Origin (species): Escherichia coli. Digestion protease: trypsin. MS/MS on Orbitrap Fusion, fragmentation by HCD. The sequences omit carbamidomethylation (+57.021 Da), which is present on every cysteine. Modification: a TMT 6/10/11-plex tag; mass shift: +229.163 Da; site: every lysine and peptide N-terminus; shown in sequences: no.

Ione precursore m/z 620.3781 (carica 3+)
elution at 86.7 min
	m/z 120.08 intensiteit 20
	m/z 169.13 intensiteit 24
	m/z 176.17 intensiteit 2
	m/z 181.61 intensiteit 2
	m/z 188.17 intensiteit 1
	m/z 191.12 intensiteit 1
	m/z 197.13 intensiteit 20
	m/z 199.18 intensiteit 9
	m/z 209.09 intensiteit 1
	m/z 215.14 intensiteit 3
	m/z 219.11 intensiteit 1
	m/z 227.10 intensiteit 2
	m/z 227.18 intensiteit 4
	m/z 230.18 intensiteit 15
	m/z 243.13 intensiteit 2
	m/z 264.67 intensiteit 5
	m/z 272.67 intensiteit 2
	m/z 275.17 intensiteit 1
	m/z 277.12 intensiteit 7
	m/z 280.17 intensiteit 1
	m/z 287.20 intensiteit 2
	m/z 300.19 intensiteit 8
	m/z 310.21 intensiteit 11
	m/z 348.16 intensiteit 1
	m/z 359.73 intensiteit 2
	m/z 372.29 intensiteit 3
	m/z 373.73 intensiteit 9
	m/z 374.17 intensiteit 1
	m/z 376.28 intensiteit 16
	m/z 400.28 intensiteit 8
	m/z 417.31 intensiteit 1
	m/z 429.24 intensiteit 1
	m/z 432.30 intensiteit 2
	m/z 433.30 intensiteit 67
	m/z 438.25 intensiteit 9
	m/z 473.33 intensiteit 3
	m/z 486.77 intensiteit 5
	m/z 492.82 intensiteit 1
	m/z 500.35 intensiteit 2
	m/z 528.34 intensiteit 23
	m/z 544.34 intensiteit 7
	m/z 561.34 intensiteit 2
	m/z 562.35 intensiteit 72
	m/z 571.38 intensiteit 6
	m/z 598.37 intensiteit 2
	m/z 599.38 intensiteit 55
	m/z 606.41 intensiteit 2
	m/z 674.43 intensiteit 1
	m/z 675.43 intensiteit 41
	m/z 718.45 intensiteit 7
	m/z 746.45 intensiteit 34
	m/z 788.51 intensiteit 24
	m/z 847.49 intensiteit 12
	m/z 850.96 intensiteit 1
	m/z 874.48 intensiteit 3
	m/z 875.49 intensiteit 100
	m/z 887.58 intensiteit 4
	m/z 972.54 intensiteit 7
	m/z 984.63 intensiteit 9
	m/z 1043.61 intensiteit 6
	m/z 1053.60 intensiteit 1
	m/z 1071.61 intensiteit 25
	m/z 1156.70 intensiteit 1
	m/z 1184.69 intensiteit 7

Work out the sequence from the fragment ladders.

Precursor record: m/z 620.3781 | charge 3+ | neutral mass 1858.112 Da.

The y series goes from the C-terminus, and its starting value is water plus a proton (19.018):
y1 376.28: +357.26 = K(+229.16)
y2 433.30: +57.02 = G
y3 562.35: +129.05 = E
y4 675.43: +113.08 = L/I
y5 788.51: +113.08 = L/I
y6 887.58: +99.07 = V
y7 984.63: +97.05 = P
Final y -> MH+: 874.49 = a gap (residues unknown)

From the N-terminus, the b series, with one proton (1.007) as its origin:
b1 287.20: +286.19 = G with the terminal +229.16
b2 400.28: +113.08 = L/I
b3 528.34: +128.06 = Q
b4 599.38: +71.04 = A
b5 746.45: +147.07 = F
b6 875.49: +129.04 = E
b7 972.54: +97.05 = P
b8 1071.61: +99.07 = V
b9 1184.69: +113.08 = L/I

The peptide in the match is GIQAFEPVLIEGK, at 1858.097 Da by calculation. The mass differences alone cannot distinguish L from I.

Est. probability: 99%
Annotated peaks:
- imm. F, 120.08
- internal PV-CO, 169.13
- internal AF-CO, 191.12
- internal PV, 197.13
- internal LI-CO, 199.18
- internal EP-H2O, 209.09
- internal IE-CO, 215.14
- internal AF, 219.11
- internal EP, 227.10
- internal LI, 227.18
- internal IE, 243.13
- y3-H2O^2, 272.67
- internal FE, 277.12
- b1, 287.20
- internal PVL, 310.21
- internal AFE, 348.16
- a2, 372.29
- internal FEP, 374.17
- y1, 376.28
- b2, 400.28
- y2, 433.30
- y7^2, 492.82
- a3, 500.35
- b3, 528.34
- y3-H2O, 544.34
- y3, 562.35
- a4, 571.38
- b4, 599.38
- y4, 675.43
- a5, 718.45
- b5, 746.45
- y5, 788.51
- a6, 847.49
- b6, 875.49
- y6, 887.58
- b7, 972.54
- y7, 984.63
- a8, 1043.61
- b8-H2O, 1053.60
- b8, 1071.61
- a9, 1156.70
- b9, 1184.69